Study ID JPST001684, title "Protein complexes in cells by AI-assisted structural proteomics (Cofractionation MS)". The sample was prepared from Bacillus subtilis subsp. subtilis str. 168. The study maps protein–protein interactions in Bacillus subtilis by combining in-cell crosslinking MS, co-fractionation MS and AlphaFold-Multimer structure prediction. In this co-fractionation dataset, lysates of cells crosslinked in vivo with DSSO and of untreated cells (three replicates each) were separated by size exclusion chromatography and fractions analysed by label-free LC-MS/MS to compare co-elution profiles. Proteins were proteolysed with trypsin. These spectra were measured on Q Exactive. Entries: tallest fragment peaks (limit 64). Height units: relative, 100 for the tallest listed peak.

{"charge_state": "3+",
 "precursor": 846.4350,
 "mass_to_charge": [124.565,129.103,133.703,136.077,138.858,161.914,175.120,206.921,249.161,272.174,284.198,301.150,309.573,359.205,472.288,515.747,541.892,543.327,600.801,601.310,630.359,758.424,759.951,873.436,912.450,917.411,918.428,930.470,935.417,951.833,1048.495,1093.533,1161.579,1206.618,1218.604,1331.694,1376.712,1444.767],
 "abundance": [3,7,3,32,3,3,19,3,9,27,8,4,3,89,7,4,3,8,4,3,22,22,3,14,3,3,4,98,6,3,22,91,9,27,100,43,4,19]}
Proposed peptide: KGDPYATDSLLGLLYGDQSAISPR (confidence 99%)
Modified residues: none; Calculated monoisotopic mass: 2536.2809 Da; Mass error: +0.9 ppm; Bonds covered: 16 of 23; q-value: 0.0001; Protein match: Aspartokinase 1 (dapG, Q04795); Precursor neutral mass: 2536.283 Da
Marked peaks: 1218.60 [b12]; 930.47 [y9]; 1093.53 [y10]; 359.21 [y3]; 1331.69 [b13]; 136.08 [Imm-Y]; 272.17 [y2]; 1206.62 [y11]; 1048.50 [b10]; 758.42 [y7]; 630.36 [y6]; 1444.77 [b14]; 175.12 [y1]; 873.44 [y8]; 1161.58 [b11]; 284.20 [internal LLG]; 543.33 [y5]; 472.29 [y4]; 935.42 [b9]; 301.15 [b3]; 515.75 [b10-H2O^2]; 600.80 [b12-H2O^2]; 1376.71 [y13]; 917.41 [b9-H2O]; 912.45 [y9-H2O]